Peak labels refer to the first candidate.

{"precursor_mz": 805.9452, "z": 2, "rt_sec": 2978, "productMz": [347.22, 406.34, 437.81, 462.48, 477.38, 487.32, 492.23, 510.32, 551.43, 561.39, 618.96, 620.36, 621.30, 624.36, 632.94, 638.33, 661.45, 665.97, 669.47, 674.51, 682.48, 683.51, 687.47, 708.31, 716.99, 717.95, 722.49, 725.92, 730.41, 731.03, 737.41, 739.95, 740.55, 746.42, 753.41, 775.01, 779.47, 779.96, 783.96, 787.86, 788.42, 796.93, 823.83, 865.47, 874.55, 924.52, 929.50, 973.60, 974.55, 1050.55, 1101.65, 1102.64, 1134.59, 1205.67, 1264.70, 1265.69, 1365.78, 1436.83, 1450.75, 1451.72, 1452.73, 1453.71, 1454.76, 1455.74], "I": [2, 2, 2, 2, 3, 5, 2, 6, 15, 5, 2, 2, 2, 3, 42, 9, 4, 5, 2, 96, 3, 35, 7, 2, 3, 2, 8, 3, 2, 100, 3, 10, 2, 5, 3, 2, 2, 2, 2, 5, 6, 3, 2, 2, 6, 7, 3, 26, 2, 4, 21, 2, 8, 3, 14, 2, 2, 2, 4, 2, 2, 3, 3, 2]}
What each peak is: 406.34 -> b1 | 477.38 -> b2 | 669.47 -> b4-H2O | 687.47 -> b4 | 796.93 -> prec-H2O 2+ | 924.52 -> y9 | 1134.59 -> y11 | 1205.67 -> y12 | 1436.83 -> b12
Proposed peptide: [+304.2071]-TAPLPPQGGPTDR
Confidence: probable
PTMs: a TMTpro tag on the N-terminus | Calculated monoisotopic mass: 1609.8749 Da | Explained intensity: 7% | Backbone bonds with an ion: 4 of 12 | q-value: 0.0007 | From protein: DUF6542 domain-containing protein (KY5_5181c, A0A291QER6) | Observed mass: 1609.876 Da

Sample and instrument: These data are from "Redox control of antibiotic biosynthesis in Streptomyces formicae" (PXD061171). This sample is of Streptomyces formicae origin. The digestion used trypsin. Data were collected with CID fragmentation on Orbitrap Eclipse. Fragment m/z values are accurate only to about 0.5.